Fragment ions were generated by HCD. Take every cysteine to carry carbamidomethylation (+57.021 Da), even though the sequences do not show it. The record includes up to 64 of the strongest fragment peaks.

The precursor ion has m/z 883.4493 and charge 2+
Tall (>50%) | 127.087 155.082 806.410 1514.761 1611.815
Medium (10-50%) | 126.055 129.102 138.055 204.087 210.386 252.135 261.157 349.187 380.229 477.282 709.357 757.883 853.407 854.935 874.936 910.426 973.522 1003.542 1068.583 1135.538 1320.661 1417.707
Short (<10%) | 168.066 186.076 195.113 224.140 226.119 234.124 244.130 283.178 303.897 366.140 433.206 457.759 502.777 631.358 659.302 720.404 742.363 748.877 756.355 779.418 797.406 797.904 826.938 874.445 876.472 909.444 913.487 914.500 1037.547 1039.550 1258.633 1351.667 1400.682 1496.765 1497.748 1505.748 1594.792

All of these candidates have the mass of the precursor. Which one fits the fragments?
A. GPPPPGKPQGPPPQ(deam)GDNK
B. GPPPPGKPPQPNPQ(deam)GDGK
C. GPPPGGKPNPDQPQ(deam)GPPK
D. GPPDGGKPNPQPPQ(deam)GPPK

Answer: A, GPPPPGKPQGPPPQ(deam)GDNK. Ion matches (b and y): 21 for A, 13 for B, 10 for C and 7 for D.

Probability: 0.99
Ion assignments: 261.157 is y2, 433.206 is y4, 659.302 is y6, 756.355 is y7, 853.407 is y8, 910.426 is y9, 1135.538 is y11, 1320.661 is y13, 1417.707 is y14, 709.357 is y14(2+), 1514.761 is y15, 757.883 is y15(2+), 1611.815 is y16, 806.410 is y16(2+), 854.935 is y17(2+), 155.082 is b2, 252.135 is b3, 349.187 is b4, 631.358 is b7, 913.487 is b10, 1505.748 is b16, 129.102 is y1-18, 244.130 is y2-17, 1400.682 is y14-17, 1497.748 is y15-17, 748.877 is y15-18(2+), 1594.792 is y16-17, 797.406 is y16-18(2+), 797.904 is y16-17(2+), 234.124 is b3-18, 127.087 is a2, 224.140 is a3, 874.445 is parent-18(2+), 874.936 is parent-17(2+), 195.113 is internal PP, 226.119 is internal PQ, 283.178 is internal PGK, 380.229 is internal PPGK, 477.282 is internal PPPGK